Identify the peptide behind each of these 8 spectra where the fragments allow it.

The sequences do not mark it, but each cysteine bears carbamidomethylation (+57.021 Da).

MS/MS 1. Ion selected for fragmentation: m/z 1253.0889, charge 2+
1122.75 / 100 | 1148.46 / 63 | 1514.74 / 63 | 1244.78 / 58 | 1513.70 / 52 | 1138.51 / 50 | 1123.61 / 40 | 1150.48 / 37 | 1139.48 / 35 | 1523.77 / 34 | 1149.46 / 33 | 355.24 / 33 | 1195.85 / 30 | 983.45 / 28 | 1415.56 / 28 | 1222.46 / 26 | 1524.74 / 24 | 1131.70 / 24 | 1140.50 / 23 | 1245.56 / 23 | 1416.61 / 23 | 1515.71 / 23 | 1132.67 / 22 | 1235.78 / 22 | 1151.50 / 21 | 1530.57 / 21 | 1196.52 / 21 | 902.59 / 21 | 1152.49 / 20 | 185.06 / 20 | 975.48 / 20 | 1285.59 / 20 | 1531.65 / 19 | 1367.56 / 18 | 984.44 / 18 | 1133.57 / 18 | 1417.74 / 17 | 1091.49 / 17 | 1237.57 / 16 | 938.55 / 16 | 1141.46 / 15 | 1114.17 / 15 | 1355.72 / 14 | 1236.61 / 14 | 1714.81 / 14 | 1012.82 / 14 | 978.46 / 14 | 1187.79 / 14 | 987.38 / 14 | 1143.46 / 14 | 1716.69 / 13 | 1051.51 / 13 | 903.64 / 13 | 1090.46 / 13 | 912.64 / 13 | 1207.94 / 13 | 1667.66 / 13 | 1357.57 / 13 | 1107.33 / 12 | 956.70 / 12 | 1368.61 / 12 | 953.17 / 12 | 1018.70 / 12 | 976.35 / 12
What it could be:
  DCQLNAHK[Label:13C(6)15N(2)]DHQYQFLEDAVR[Label:13C(6)15N(4)]: almost certain, 99%
Modified residues: a heavy SILAC label on K8 and a heavy SILAC label on R20
Intensity explained: 22%
Species: Homo sapiens
Order not fixed by the main ion series: C2-Q3, L4-A6, H7-K8, H10-Q11, Q13-D17, A18-V19
Fragment assignments: 185.06 [y1] | 355.24 [y3] | 902.59 [y14 2+] | 975.48 [b8] | 976.35 [b8 13C] | 987.38 [y8] | 1051.51 [y17 2+] | 1090.46 [b9] | 1150.48 [y9] | 1151.50 [y9 13C] | 1195.85 [y19 2+] | 1355.72 [b11] | 1415.56 [y11] | 1416.61 [y11 13C] | 1530.57 [y12] | 1531.65 [y12 13C]

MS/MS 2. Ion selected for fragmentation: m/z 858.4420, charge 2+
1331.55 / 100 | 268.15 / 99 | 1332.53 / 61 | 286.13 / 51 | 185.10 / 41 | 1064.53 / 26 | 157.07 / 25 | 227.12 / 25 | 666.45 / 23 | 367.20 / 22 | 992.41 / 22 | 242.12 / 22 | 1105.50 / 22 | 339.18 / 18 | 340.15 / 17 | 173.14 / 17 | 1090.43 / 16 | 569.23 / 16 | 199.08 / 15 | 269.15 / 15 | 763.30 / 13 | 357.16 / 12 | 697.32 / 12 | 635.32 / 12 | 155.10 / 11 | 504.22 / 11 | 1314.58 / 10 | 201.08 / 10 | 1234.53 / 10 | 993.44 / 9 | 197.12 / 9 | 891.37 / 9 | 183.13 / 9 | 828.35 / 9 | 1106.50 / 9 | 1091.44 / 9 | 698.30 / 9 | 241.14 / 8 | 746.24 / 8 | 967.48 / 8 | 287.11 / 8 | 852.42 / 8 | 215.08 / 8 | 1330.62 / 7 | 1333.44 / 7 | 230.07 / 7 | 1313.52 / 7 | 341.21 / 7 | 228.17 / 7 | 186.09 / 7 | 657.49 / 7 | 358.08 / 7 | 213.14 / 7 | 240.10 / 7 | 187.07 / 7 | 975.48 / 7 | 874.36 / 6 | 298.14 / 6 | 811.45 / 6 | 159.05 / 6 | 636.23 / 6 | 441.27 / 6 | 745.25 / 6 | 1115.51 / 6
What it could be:
  ALTVPELTQQMFDSK[Label:13C(6)15N(2)]: almost certain, 99%
Modified residues: a heavy SILAC label on K15
Intensity explained: 67%
Order not fixed by the main ion series: A1-L2
Fragment assignments: 155.10 [y1] | 157.07 [a2] | 185.10 [b2] | 242.12 [y2] | 268.15 [b3-H2O] | 286.13 [b3] | 339.18 [y3-H2O] | 357.16 [y3] | 367.20 [b4-H2O] | 504.22 [y4] | 635.32 [y5] | 636.23 [y5 13C] | 666.45 [y11 2+] | 745.25 [y6-H2O] | 746.24 [y6-NH3] | 763.30 [y6] | 874.36 [y7-NH3] | 891.37 [y7] | 975.48 [y8-NH3] | 992.41 [y8] | 993.44 [y8 13C] | 1064.53 [b10-NH3] | 1105.50 [y9] | 1106.50 [y9 13C] | 1234.53 [y10] | 1313.52 [y11-H2O] | 1314.58 [y11-NH3] | 1331.55 [y11] | 1332.53 [y11 13C]

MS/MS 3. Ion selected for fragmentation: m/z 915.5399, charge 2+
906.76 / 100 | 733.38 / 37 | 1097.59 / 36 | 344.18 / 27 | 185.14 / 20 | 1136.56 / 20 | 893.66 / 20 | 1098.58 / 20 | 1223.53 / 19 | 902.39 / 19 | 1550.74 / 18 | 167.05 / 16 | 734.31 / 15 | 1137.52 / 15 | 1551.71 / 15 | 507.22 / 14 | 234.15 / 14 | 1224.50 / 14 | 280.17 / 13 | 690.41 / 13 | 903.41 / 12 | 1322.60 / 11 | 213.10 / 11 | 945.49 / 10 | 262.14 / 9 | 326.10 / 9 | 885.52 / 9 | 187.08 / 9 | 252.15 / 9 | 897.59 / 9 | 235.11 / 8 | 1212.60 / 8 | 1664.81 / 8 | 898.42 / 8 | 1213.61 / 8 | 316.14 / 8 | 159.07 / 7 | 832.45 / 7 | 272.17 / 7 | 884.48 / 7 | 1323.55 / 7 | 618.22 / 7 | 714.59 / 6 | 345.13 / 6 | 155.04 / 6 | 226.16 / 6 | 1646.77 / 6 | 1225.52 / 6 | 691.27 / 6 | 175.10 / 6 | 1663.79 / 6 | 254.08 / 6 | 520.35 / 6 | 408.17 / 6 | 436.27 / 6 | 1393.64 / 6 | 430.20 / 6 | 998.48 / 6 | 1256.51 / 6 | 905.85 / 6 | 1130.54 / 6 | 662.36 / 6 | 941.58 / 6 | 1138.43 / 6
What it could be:
  R[Label:13C(6)15N(4)]LPGAIDVIGQTITISR[Label:13C(6)15N(4)]: almost certain, 99%
Modified residues: a heavy SILAC label on R1 and a heavy SILAC label on R17
Intensity explained: 48%
Species: Homo sapiens
Order not fixed by the main ion series: P3-I6, G10-Q11, T12-I15
Fragment assignments: 167.05 [y1-H2O] | 185.14 [y1] | 252.15 [a2] | 254.08 [y2-H2O] | 262.14 [b2-H2O] | 272.17 [y2] | 280.17 [b2] | 618.22 [b6] | 733.38 [b7] | 734.31 [b7 13C] | 832.45 [b8] | 885.52 [y8] | 906.76 [prec-H2O 2+] | 945.49 [b9] | 998.48 [y9] | 1097.59 [y10] | 1098.58 [y10 13C] | 1130.54 [b11] | 1212.60 [y11] | 1550.74 [y15] | 1551.71 [y15 13C] | 1663.79 [y16]

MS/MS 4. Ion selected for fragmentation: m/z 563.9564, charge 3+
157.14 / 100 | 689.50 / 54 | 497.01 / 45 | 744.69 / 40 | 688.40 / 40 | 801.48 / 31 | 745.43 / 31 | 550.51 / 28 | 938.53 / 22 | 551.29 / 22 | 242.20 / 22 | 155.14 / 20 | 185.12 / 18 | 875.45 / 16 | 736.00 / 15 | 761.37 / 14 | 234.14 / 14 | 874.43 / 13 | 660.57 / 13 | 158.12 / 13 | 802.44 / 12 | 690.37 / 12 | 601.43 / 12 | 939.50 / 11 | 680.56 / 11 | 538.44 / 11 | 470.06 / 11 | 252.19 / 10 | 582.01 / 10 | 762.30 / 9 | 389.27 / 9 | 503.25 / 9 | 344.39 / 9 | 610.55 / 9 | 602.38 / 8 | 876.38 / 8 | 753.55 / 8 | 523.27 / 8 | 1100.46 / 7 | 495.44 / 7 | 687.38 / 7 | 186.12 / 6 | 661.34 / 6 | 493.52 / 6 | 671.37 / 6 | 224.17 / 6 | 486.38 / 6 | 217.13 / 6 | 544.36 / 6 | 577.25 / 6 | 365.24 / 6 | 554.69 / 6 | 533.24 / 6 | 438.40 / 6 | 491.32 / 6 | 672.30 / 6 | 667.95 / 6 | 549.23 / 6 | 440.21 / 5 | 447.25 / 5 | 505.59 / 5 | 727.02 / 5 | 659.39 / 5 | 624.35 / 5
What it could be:
  AIQGGTSHHLGQNFSK[Label:13C(6)15N(2)]: almost certain, 99%
Modified residues: a heavy SILAC label on K16
Intensity explained: 47%
Species: Homo sapiens
Order not fixed by the main ion series: A1-I2, G4-T6, G11-Q12
Fragment assignments: 155.14 [y1] | 157.14 [a2] | 185.12 [b2] | 224.17 [y2-H2O] | 242.20 [y2] | 252.19 [y4 2+] | 389.27 [y3] | 470.06 [y8 2+] | 503.25 [y4] | 538.44 [y9 2+] | 582.01 [y10 2+] | 671.37 [y6-NH3] | 680.56 [y13-H2O 2+] | 688.40 [y6] | 689.50 [y13 2+] | 753.55 [y14 2+] | 801.48 [y7] | 802.44 [y7 13C] | 938.53 [y8] | 939.50 [y8 13C]

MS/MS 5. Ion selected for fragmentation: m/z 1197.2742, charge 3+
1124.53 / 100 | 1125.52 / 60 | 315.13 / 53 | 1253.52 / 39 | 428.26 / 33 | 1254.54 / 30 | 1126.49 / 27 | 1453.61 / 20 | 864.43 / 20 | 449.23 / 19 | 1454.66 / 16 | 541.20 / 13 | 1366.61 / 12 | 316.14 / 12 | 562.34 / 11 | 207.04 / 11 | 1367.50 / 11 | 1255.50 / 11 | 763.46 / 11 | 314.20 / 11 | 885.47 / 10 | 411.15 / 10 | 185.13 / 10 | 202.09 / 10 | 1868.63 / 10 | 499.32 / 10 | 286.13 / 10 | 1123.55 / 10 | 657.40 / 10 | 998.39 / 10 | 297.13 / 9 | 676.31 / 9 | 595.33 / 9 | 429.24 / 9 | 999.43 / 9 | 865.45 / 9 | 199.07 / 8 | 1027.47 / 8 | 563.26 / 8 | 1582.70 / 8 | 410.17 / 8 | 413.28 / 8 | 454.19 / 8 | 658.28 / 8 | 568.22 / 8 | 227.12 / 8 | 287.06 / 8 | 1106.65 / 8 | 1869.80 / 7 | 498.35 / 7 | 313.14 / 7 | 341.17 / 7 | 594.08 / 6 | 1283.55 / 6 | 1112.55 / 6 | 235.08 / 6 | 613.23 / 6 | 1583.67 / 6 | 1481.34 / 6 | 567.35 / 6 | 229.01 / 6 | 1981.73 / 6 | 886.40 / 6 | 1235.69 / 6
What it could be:
  NSLLIAPMPTASTAQILGNNESIEPYTSNIYTR[Label:13C(6)15N(4)]: almost certain, 99%
Modified residues: a heavy SILAC label on R33
Intensity explained: 67%
Species: Homo sapiens
Order not fixed by the main ion series: N1-S2, A6-N20
Fragment assignments: 185.13 [y1] | 202.09 [b2] | 286.13 [y2] | 297.13 [b3-H2O] | 315.13 [b3] | 410.17 [b4-H2O] | 411.15 [b4-NH3] | 428.26 [b4] | 429.24 [b4 13C] | 449.23 [y3] | 541.20 [b5] | 562.34 [y4] | 595.33 [b6-NH3] | 676.31 [y5] | 763.46 [y6] | 864.43 [y7] | 865.45 [y7 13C] | 1027.47 [y8] | 1106.65 [y9-H2O] | 1112.55 [b22 2+] | 1124.53 [y9] | 1125.52 [y9 13C] | 1235.69 [y10-H2O] | 1253.52 [y10] | 1254.54 [y10 13C] | 1366.61 [y11] | 1367.50 [y11 13C] | 1453.61 [y12] | 1454.66 [y12 13C] | 1582.70 [y13] | 1583.67 [y13 13C]

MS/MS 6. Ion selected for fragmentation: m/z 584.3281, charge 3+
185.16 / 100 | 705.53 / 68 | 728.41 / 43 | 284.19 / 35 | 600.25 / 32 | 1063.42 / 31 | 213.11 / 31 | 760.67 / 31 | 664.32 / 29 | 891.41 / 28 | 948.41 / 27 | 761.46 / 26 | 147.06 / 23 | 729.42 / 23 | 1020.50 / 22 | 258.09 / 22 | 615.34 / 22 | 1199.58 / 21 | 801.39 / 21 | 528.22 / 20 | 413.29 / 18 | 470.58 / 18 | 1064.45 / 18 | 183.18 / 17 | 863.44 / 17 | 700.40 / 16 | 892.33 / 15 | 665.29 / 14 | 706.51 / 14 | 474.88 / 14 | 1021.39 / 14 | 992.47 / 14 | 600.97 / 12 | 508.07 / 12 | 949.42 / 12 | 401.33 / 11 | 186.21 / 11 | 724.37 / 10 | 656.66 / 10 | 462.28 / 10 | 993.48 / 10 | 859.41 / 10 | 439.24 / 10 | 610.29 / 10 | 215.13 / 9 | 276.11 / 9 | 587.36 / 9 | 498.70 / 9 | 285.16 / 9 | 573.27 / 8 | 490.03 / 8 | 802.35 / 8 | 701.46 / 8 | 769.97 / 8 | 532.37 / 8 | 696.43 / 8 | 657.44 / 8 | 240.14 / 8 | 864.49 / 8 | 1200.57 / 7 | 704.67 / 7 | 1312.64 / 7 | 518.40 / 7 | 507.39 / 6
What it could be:
  VIEPLK[Label:13C(6)15N(2)]DFHK[Label:13C(6)15N(2)]DEVR[Label:13C(6)15N(4)]: almost certain, 99%
Modified residues: a heavy SILAC label on K6, a heavy SILAC label on K10 and a heavy SILAC label on R14
Intensity explained: 52%
Species: Homo sapiens
Order not fixed by the main ion series: V1-I2, V13-R14
Fragment assignments: 185.16 [y1 or a2] | 213.11 [b2] | 284.19 [y2] | 401.33 [y6 2+] | 413.29 [y3] | 439.24 [b4] | 470.58 [y11 3+] | 474.88 [y7 2+] | 490.03 [b12 3+] | 528.22 [y4] | 532.37 [y8 2+] | 600.25 [y9 2+] | 664.32 [y5] | 665.29 [y5 13C] | 696.43 [y11-H2O 2+] | 705.53 [y11 2+] | 769.97 [y12 2+] | 801.39 [y6] | 802.35 [y6 13C] | 948.41 [y7] | 949.42 [y7 13C] | 1063.42 [y8] | 1064.45 [y8 13C] | 1199.58 [y9] | 1200.57 [y9 13C] | 1312.64 [y10]

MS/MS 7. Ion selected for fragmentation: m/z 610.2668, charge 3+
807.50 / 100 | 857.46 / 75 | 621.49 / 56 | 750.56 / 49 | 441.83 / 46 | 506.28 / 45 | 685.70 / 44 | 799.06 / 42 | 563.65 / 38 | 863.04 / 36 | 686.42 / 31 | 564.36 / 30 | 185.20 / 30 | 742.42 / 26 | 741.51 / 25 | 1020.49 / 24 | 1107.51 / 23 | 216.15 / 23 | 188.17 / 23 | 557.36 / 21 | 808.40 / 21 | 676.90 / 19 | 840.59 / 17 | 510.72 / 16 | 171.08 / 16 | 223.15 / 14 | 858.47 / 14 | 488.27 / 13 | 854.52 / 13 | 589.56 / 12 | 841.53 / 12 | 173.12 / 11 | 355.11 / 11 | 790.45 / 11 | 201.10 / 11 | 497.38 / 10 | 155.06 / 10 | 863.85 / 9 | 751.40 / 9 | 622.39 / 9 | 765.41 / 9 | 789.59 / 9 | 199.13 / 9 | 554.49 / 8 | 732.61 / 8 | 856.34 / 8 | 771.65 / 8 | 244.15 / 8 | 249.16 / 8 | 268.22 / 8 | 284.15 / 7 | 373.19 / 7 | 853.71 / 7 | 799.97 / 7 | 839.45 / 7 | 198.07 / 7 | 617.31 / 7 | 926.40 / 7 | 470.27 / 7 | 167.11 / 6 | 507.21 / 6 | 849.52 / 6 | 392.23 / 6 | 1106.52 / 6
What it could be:
  NTNEEDDEVR[Label:13C(6)15N(4)]EAMTR[Label:13C(6)15N(4)]: almost certain, 99%
Modified residues: a heavy SILAC label on R10 and a heavy SILAC label on R15
Intensity explained: 47%
Species: Homo sapiens
Order not fixed by the main ion series: N1-T2, A12-T14
Fragment assignments: 167.11 [y1-H2O] | 185.20 [y1] | 188.17 [a2] | 198.07 [b2-H2O] | 199.13 [b2-NH3] | 216.15 [b2] | 268.22 [y2-H2O] | 392.23 [y6 2+] | 441.83 [y7 2+] | 470.27 [y4-H2O] | 488.27 [y4] | 497.38 [y8-H2O 2+] | 506.28 [y8 2+] | 563.65 [y9 2+] | 617.31 [y5] | 621.49 [y10 2+] | 676.90 [y11-H2O 2+] | 685.70 [y11 2+] | 741.51 [y12-H2O 2+] | 750.56 [y12 2+] | 765.41 [y6-H2O] | 807.50 [y13 2+]

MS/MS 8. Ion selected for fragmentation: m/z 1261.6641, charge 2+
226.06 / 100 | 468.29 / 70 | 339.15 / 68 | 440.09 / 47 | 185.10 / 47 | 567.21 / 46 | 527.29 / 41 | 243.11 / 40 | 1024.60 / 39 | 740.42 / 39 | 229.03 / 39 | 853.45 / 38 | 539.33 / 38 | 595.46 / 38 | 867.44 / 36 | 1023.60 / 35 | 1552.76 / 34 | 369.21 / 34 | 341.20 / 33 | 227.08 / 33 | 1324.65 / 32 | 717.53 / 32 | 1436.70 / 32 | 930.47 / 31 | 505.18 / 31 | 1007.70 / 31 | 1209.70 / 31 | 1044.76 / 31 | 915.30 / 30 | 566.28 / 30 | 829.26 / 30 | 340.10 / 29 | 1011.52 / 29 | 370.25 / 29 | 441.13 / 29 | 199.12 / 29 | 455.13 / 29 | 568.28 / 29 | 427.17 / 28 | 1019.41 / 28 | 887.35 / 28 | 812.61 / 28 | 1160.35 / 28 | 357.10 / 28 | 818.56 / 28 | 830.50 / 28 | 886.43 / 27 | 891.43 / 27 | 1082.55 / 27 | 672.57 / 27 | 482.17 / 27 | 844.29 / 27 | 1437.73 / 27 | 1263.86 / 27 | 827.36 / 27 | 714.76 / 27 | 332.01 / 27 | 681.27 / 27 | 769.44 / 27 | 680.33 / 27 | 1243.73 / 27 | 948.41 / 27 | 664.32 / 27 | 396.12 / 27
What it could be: none found

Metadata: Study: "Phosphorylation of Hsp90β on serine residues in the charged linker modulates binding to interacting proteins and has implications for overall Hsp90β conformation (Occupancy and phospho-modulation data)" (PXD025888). Taxonomy: Homo sapiens. Instrument of acquisition: Orbitrap Fusion. MS2 resolution: low (0.5 m/z tolerance).